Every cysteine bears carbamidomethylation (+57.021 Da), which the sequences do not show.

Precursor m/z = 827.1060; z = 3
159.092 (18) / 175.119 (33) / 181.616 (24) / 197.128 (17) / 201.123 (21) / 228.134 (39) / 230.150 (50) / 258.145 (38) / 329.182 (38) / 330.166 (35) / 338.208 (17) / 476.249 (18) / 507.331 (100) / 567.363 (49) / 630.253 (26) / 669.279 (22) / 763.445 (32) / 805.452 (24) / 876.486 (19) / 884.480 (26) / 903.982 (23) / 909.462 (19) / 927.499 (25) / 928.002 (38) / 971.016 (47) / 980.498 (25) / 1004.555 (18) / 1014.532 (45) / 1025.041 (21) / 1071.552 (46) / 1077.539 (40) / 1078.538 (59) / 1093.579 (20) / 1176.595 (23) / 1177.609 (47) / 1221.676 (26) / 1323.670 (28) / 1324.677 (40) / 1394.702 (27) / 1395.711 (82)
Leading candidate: [Gln->pyro-Glu]-QIINSSSGIEFVKLALCEFGKR - 90%
Molecular formula: C111H179N29O33S
Theoretical neutral mass: 2478.2941 Da
Protein: Lethal (3) 80Fj, isoform A (l(3)80Fj, Q7PLL6)
Observed mass: 2478.296 Da
Order not shown by the fragments: Q1-I3, S7-V12, L16-K21
Ions assigned: y(1) = 175.119 | a(2) = 197.128 | internal-SGI = 258.145 | b(3) = 338.208 | y(7) = 909.462 | y(16)^2+ = 927.499 | y(16)^2+ 13C = 928.002 | y(17)^2+ = 971.016 | y(8) = 980.498 | y(18)^2+ = 1014.532 | y(19)^2+ = 1071.552 | y(9) = 1093.579 | y(10) = 1221.676

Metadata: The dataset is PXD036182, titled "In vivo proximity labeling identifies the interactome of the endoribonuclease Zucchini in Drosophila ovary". Source organism: Drosophila melanogaster. Proteolysis was carried out with trypsin. Instrument: Orbitrap Eclipse, HCD.